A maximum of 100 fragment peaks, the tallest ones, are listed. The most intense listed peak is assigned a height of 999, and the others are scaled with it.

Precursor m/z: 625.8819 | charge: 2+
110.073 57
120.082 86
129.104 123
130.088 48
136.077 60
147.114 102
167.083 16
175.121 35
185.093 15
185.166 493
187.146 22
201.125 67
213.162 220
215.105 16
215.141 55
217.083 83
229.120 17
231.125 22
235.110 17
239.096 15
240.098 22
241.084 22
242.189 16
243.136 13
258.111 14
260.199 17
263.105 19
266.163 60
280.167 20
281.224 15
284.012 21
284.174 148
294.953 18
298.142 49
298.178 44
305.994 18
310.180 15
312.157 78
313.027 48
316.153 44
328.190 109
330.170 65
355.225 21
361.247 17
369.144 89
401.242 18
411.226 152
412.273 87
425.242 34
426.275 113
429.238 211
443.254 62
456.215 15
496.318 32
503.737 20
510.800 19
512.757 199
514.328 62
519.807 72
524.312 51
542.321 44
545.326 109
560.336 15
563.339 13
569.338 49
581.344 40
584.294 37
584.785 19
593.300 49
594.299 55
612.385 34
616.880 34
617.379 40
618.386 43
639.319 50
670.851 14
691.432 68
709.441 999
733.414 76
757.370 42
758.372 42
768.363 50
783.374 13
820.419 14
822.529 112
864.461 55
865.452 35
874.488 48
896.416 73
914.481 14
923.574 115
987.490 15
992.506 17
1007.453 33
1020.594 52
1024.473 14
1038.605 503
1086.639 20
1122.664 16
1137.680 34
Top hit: LVDTLPSIKHK (confidence 0.99)
Molecular formula: C57H99N15O16; Monoisotopic mass: 1249.7394 Da; Explained intensity: 72%; Protein match: Carbonic anhydrase 5B, mitochondrial (CA5B, Q9Y2D0); Measured neutral mass: 1249.749 Da
Explained peaks: y1 147.114, y2 284.174, y3 412.273, y5 612.385, y6 709.441, y6²⁺ 355.225, y7 822.529, y8 923.574, y9 1038.605, y9²⁺ 519.807, y10 1137.680, y10²⁺ 569.338, b2 213.162, b3 328.190, b4 429.238, b5 542.321, y1-H2O 129.104, y1-NH3 130.088, y2-H2O 266.163, y6-H2O 691.432, y9-H2O 1020.594, y9-H2O²⁺ 510.800, y10-H2O²⁺ 560.336, b3-H2O 310.180, b4-H2O 411.226, b5-H2O 524.312, b10-H2O 1086.639, a2 185.166, a4 401.242, a5 514.328, parent-H2O²⁺ 616.880, int(PS-H2O) 167.083, int(PS) 185.093, int(TL-CO) 187.146, int(SI) 201.125, int(VD) 215.105, int(TL) 215.141, int(DT) 217.083, int(IK) 242.189, int(LPS-H2O) 280.167, int(VDT-H2O) 298.142, int(LPS) 298.178, int(DTL-H2O) 312.157, int(VDT) 316.153, int(DTL) 330.170, int(PSIK) 426.275, int(PSIKH) 563.339, imm. H 110.073, parent-H2O²⁺+i 617.379

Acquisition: Species sampled: Homo sapiens. The peptides come from proteins digested with trypsin. The data were collected using HCD fragmentation.